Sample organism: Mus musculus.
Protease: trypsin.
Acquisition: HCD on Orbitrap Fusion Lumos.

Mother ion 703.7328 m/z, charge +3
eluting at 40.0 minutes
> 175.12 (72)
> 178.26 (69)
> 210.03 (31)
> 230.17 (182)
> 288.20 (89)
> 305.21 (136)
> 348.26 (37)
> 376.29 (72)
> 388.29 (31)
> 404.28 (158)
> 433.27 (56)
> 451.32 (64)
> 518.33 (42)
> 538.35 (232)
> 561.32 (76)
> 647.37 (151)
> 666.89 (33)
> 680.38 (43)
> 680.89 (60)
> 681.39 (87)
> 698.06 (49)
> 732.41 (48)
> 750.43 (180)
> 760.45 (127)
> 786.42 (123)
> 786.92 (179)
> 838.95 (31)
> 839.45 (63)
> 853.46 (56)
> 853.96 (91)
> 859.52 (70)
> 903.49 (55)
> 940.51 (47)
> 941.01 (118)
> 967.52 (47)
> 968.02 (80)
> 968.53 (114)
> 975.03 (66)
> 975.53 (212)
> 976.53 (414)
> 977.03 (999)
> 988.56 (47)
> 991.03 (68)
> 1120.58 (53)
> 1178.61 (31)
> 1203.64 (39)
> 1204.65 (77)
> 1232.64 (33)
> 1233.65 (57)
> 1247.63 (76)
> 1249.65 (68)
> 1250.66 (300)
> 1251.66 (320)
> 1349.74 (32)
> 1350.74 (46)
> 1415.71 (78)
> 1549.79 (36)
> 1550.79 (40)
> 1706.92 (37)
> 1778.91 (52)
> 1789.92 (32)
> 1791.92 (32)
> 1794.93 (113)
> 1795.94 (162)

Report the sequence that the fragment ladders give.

The neutral mass of the precursor (m/z 703.7328, 3+) is 2108.177 Da.

y series read C-terminus first; origin at water plus a proton (19.018):
y1 451.32: +432.30 = K(+304.21)
y2 538.35: +87.03 = S
y4 750.43: +212.08 = tentatively D + P, order unknown
y? 1250.66: +500.23 = an unassigned stretch
y? 1349.74: +99.08 = V
From the last y ion to the intact peptide (MH+): 759.44 = an unassigned stretch

Stepping through the b ions from the N-terminus, beginning from a proton (1.007):
b1 404.28: +403.27 = V with the terminal +304.21
b2 518.33: +114.05 = N
b3 647.37: +129.04 = E
b4 760.45: +113.08 = L/I
b5 859.52: +99.07 = V
b6 988.56: +129.04 = E

Given the precursor mass, the b ion at 988.56 and the y ion at 750.43 break bonds that are 371.20 apart: an unassigned stretch

These singly charged ions give only part of the sequence: (+304.21)-VNELVE[371.20][212.08]SK(+304.21). Leu and Ile weigh the same, so both are written L.

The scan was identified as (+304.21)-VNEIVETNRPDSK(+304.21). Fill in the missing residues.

371.20 Da is TNR, whose residues add up to 371.192.
212.08 Da is PD, whose residues add up to 212.080.
Calculated mass 2108.172 Da; observed 2108.177 Da.

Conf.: high, 99%
Annotated peaks: 305.21 (tag ion); 376.29 (a1); 404.28 (b1); 451.32 (y1); 518.33 (b2); 538.35 (y2); 561.32 (y7^2); 647.37 (b3); 680.38 (b9^2); 680.89 (b9^2+i); 681.39 (b9^2+2i); 698.06 (parent-NH3^3); 750.43 (y4); 760.45 (b4); 786.42 (b11^2); 786.92 (b11^2+i); 853.46 (y12^2); 853.96 (y12^2+i); 859.52 (b5); 988.56 (b6); 1233.65 (y8-NH3); 1250.66 (y8); 1251.66 (y8+i); 1349.74 (y9); 1350.74 (y9+i)